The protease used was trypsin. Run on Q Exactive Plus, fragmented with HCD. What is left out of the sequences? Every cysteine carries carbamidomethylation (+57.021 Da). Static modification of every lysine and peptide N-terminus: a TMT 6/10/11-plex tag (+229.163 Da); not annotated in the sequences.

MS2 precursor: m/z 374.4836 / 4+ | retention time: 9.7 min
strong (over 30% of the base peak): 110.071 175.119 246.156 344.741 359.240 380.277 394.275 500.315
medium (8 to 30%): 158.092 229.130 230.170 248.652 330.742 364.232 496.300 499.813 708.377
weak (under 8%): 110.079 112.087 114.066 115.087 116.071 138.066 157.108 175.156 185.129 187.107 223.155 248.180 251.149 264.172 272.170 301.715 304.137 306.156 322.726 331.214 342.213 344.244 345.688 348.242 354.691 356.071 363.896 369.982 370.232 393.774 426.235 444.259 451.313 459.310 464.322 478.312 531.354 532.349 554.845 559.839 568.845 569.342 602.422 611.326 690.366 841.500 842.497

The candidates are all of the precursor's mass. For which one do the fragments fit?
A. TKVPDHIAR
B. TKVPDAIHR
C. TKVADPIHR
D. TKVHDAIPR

Answer: A, TKVPDHIAR.

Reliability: confident, 99%
Interpreted peaks:
imm H: 110.071
imm R-NH3: 112.087
y1-H2O: 157.108
y1-NH3: 158.092
y1: 175.119
internal-IA: 185.129
internal-HI-CO: 223.155
y2-NH3: 229.130
cleaved tag: 230.170
y2: 246.156
y4^2: 248.652
internal-HI: 251.149
b1: 331.214
y3-NH3: 342.213
b2^2: 344.741
y6-H2O^2: 345.688
y6^2: 354.691
y3: 359.240
p-H2O^4: 369.982
p-H2O^4 M+1: 370.232
b3^2: 394.275
y4: 496.300
b5^2: 500.315
b6-H2O^2: 559.839
b6^2: 568.845
y5: 611.326
y6-H2O: 690.366
y6: 708.377